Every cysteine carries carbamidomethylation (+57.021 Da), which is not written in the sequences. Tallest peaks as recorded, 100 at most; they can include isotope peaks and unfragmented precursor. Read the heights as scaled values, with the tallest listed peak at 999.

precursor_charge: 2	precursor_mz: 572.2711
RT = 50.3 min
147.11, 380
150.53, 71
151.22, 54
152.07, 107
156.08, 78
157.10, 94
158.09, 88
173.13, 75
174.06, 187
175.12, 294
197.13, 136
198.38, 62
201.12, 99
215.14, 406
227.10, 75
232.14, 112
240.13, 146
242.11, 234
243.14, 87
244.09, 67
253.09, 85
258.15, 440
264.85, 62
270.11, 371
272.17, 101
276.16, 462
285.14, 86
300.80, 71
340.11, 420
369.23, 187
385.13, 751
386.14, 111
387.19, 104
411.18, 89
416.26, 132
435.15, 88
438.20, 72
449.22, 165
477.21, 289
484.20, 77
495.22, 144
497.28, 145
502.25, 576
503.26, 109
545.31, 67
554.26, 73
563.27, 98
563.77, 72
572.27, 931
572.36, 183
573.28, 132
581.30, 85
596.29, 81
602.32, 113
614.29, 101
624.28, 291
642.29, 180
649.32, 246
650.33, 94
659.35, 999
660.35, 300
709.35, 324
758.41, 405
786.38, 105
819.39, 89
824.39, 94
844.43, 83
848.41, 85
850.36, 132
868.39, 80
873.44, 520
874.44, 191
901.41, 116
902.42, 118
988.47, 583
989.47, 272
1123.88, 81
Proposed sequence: ELDHFPEEK - secure, 99%
Modified residues: none
Chemical formula: C51H74N12O18
Mass error: +2.8 ppm
Share of listed intensity explained: 35%
Backbone bonds with an ion: 6 of 8
Neutral mass: 1142.528 Da
Order not fixed by the main ion series: E1-L2, P6-E7
Labelled peaks:
147.11,y1
215.14,a2
243.14,b2
258.15,y2-18
276.16,y2
387.19,y3-18
477.21,b4-18
495.22,b4
502.25,y4
503.26,y4 13C
563.27,parent-18(2+)
563.77,parent-18(2+) 13C
572.27,parent(2+)
614.29,a5
624.28,b5-18
642.29,b5
649.32,y5
650.33,y5 13C
786.38,y6
868.39,b7
901.41,y7
902.42,y7 13C

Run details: The sample under study is from Rattus norvegicus. Sample conditions: strain: Sprague-Dawley; material: liver; treatment: disulfiram; dose: 100 mg/kg body weight; medium: standard diet; time: 12 weeks. Digestion enzyme: trypsin. Instrument: Q Exactive; fragmentation: HCD.